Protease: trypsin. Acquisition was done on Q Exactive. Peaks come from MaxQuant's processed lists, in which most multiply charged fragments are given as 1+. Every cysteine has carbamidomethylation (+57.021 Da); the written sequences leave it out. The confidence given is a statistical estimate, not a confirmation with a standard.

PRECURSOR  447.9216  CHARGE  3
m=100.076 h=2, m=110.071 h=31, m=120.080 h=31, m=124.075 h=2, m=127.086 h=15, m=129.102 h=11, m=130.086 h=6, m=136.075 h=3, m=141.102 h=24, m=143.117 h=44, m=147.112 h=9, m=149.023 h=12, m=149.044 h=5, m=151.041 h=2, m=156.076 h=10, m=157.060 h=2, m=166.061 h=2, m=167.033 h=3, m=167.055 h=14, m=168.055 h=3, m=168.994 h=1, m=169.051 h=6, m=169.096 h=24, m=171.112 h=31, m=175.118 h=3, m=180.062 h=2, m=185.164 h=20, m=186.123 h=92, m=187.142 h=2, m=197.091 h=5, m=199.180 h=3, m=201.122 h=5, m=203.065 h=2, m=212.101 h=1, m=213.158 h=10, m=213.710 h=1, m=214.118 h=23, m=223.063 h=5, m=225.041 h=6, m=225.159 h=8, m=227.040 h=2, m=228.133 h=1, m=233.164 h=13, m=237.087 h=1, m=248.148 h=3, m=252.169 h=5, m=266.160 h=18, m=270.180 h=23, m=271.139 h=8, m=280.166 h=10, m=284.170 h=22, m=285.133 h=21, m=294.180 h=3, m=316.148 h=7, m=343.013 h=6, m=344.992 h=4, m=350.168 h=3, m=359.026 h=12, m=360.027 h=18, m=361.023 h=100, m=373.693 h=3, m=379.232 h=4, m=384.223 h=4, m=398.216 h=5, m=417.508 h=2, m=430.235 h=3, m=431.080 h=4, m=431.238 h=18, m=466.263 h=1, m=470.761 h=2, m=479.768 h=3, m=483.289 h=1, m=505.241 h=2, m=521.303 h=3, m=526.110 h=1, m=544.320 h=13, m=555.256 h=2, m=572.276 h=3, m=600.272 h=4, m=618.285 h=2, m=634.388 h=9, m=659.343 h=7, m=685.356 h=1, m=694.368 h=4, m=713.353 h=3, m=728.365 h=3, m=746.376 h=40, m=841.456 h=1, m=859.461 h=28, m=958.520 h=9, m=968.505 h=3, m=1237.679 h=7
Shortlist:
1) NVGLVLSDIFHK (prob. 0.99)
Formula: C62H100N16O17
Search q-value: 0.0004
Measured neutral mass: 1340.743 Da
Residues whose order the peaks leave open: N1-V2
Assignments: 110.07 [imm(H)] | 120.08 [imm(F)] | 129.10 [y1-H2O] | 130.09 [y1-NH3] | 147.11 [y1] | 186.12 [a2] | 197.09 [b2-NH3] | 214.12 [b2] | 266.16 [y2-H2O] | 270.18 [VGL internal] | 271.14 [b3] | 284.17 [y2] | 316.15 [LSD internal] | 373.69 [y6++] | 384.22 [b4] | 398.22 [IFH internal] | 430.24 [y7++] | 431.24 [y3] | 466.26 [b5-NH3] | 470.76 [y8-H2O++] | 479.77 [y8++] | 483.29 [b5] | 544.32 [y4] | 659.34 [y5] | 728.37 [y6-H2O] | 746.38 [y6] | 841.46 [y7-H2O] | 859.46 [y7] | 958.52 [y8]